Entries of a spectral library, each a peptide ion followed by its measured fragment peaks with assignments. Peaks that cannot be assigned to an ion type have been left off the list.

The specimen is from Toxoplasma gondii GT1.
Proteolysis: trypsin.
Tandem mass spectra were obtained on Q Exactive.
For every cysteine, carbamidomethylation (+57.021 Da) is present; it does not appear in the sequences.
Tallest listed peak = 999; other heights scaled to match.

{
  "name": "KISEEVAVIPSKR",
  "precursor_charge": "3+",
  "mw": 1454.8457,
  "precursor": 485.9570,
  "ions": [[102.055, 139, "immonium E"], [175.119, 494, "y1"], [235.145, 147, "y4-H2O²⁺"], [244.152, 520, "y4²⁺"], [300.695, 142, "y5²⁺"], [346.124, 115, "int SEE"], [390.247, 212, "y3"], [470.275, 151, "y4-NH3"], [600.383, 667, "y5"], [686.371, 426, "b6"], [699.452, 412, "y6"], [729.415, 127, "a7"], [757.409, 999, "b7"], [770.487, 327, "y7"], [828.486, 127, "a8"], [856.483, 727, "b8"]]
}
Match probability: 99%